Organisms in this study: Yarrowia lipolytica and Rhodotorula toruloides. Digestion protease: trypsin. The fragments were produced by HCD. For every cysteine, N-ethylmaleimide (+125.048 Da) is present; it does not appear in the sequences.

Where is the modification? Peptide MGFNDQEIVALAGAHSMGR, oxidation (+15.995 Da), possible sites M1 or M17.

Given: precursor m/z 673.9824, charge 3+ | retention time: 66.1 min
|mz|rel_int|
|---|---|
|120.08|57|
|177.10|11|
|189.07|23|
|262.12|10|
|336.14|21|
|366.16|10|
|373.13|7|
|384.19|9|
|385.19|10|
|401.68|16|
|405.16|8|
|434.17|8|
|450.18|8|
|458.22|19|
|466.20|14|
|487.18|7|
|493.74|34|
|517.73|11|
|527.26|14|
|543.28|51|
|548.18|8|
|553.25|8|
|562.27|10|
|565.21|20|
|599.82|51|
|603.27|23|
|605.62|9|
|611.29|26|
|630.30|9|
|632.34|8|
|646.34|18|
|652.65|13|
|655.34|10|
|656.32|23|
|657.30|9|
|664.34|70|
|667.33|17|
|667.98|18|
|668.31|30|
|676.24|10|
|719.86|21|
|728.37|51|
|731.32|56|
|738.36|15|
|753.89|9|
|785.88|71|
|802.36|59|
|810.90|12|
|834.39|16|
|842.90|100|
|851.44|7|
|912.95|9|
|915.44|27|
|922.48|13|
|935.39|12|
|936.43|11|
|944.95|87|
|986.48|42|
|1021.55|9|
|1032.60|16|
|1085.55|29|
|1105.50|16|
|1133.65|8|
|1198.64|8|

The ions y13++ at 664.34, y16++ at 842.90 and y18++ at 944.95 fit M17 and not M1. site: M17 | peptide: MGFNDQEIVALAGAHSM(ox)GR.

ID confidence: secure, 99%
Matched peaks: 466.20 = y4, 603.27 = y5, 731.32 = y7, 366.16 = y7++, 802.36 = y8, 401.68 = y8++, 915.44 = y9, 458.22 = y9++, 986.48 = y10, 493.74 = y10++, 1085.55 = y11, 543.28 = y11++, 1198.64 = y12, 599.82 = y12++, 664.34 = y13++, 728.37 = y14++, 785.88 = y15++, 842.90 = y16++, 562.27 = y16+++, 611.29 = y17+++, 944.95 = y18++, 630.30 = y18+++, 189.07 = b2, 336.14 = b3, 450.18 = b4, 565.21 = b5, 935.39 = b8, 1105.50 = b10, 667.33 = y7-CH4SO, 738.36 = y8-CH4SO, 851.44 = y9-CH4SO, 922.48 = y10-CH4SO, 1021.55 = y11-CH4SO, 632.34 = y13-CH4SO++, 655.34 = y13-H2O++, 719.86 = y14-NH3++, 753.89 = y15-CH4SO++, 810.90 = y16-CH4SO++, 834.39 = y16-NH3++, 912.95 = y18-CH4SO++, 936.43 = y18-NH3++, 548.18 = b5-NH3, 676.24 = b6-NH3, 652.65 = p-CH4SO+++, 667.98 = p-H2O+++, 668.31 = p-NH3+++, 262.12 = int(FN), 373.13 = int(DQE), 434.17 = int(GFND), 487.18 = int(NDQE), 120.08 = F immonium